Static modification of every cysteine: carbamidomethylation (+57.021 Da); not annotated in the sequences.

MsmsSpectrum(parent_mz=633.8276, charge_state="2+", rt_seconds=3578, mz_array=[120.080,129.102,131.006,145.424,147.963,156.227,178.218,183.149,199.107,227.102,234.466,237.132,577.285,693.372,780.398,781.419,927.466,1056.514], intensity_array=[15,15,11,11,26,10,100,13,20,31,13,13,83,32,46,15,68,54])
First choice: LPEFSFEK[GG]R 0.99
Modified residues: a diglycine remnant of ubiquitin on K8; Chemical formula: C58H87N15O17; Theoretical neutral mass: 1265.6404 Da; Precursor mass error: +0.2 ppm; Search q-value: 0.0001; Source protein: Endoplasmic reticulum junction formation protein lunapark (LNPK, Q9C0E8); Location: 317-325; Measured neutral mass: 1265.641 Da; Residues whose order the peaks leave open: F6-R9
Interpreted peaks: 120.080 F immonium, 183.149 a2, 199.107 int(PE-CO), 227.102 int(PE), 577.285 y8(2+), 693.372 y4, 780.398 y5, 927.466 y6, 1056.514 y7

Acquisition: Sample source (organism): Homo sapiens. Sample details: strain: HEK293T; material: cells; genotype: mysterin RING finger mutant (H4014N) overexpression; extract: K-ε-GG ubiquitin remnant peptide enrichment. Digested with trypsin. MS instrument: Orbitrap Fusion Lumos | fragmentation: HCD.